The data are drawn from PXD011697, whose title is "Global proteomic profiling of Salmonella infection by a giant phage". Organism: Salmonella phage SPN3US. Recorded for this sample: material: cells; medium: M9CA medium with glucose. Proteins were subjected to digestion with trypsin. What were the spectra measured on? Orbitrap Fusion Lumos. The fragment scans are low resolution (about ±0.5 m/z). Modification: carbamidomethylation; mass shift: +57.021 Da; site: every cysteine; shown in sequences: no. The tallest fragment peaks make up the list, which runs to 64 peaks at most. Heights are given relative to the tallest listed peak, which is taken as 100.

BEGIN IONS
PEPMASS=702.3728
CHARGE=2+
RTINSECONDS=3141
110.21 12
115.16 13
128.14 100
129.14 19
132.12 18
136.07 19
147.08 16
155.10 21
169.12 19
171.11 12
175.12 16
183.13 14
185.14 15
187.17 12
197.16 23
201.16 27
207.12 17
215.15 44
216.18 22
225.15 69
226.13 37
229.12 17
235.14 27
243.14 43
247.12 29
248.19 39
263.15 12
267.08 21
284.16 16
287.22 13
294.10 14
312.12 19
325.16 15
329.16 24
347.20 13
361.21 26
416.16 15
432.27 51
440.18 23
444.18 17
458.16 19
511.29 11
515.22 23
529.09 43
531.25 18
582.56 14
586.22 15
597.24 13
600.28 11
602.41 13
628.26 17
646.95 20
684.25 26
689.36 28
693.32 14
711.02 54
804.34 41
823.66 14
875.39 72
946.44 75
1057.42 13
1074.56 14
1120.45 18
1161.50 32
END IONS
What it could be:
- [Acetyl]-LSSQAADSAVAITK, 0.80
Assigned peaks: {"147.08": "y1", "248.19": "y2", "361.21": "y3", "432.27": "y4", "531.25": "y5", "602.41": "y6", "689.36": "y7", "804.34": "y8", "875.39": "y9", "946.44": "y10", "1074.56": "y11", "1161.50": "y12", "243.14": "b2", "458.16": "b4", "529.09": "b5", "600.28": "b6", "225.15": "b2-H2O", "312.12": "b3-H2O", "440.18": "b4-H2O", "128.14": "a1", "215.15": "a2", "693.32": "precursor-H2O^2"}